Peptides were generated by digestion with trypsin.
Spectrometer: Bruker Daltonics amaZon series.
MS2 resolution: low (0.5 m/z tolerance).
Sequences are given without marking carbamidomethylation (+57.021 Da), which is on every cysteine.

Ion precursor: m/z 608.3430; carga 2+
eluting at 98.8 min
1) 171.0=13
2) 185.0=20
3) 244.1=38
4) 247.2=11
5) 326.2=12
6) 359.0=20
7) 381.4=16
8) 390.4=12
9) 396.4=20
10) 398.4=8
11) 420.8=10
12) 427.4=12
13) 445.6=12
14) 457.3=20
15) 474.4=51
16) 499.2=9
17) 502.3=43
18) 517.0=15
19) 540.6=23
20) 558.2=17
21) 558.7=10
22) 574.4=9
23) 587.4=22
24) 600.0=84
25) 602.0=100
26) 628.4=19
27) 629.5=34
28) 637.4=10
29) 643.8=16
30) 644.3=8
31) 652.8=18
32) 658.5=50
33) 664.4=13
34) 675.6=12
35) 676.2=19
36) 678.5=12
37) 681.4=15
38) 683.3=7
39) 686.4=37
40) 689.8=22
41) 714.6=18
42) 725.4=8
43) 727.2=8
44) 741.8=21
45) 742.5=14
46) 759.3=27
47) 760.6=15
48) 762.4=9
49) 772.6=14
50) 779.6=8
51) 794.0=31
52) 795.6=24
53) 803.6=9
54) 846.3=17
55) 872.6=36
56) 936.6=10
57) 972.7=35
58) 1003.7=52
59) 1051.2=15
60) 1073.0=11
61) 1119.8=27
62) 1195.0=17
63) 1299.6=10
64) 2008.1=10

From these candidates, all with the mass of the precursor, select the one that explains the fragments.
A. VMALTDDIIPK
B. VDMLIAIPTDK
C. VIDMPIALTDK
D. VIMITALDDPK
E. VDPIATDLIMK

Answer: D, VIMITALDDPK.

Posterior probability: 99%
Labelled peaks:
- y9, 1003.7
- y4, 474.4
- y6, 658.5
- y9²⁺, 502.3
- y2, 244.1
- y8, 872.6
- b9, 972.7
- b6, 629.5
- y7, 759.3
- b5-H2O, 540.6
- y5, 587.4
- b4 or y4-NH3, 457.3
- a7, 714.6
- b7, 742.5
- b3-H2O, 326.2
- b7-NH3, 725.4